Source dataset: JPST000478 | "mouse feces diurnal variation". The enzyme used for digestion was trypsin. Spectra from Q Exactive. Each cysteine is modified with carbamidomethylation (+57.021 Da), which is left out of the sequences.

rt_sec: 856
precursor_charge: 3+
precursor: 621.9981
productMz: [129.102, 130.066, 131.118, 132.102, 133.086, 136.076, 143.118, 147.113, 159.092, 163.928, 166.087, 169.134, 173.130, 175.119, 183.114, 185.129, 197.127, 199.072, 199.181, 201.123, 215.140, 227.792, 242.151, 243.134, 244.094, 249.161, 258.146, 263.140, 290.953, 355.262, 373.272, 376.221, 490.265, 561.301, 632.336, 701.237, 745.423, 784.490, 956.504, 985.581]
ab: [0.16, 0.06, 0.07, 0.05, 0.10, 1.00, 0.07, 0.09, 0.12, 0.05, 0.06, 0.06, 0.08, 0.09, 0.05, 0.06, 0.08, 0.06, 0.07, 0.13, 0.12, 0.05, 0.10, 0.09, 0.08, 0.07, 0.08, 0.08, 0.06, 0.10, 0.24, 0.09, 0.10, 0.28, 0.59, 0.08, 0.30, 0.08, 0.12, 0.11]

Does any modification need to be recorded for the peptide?
Negative.

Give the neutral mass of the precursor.
Result 1862.972 Da; calc: (m/z − 1.00728) × 3.

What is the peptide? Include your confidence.
ISTVQNAIEYIAANTQK, probability 99%

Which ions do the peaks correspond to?
* 147.113 = y1
* 376.221 = y3
* 490.265 = y4
* 561.301 = y5
* 632.336 = y6
* 745.423 = y7
* 201.123 = b2
* 956.504 = b9
* 129.102 = y1-H2O
* 258.146 = y2-NH3
* 183.114 = b2-H2O
* 173.130 = a2
* 185.129 = int AI
* 215.140 = int IE-CO
* 243.134 = int IE
* 136.076 = imm Y

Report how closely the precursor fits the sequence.
Theoretical m/z 621.9985; mass error -0.7 ppm.

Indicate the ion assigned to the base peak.
The ion observed at m/z 136.076 is imm Y. It represents the immonium ion of tyrosine.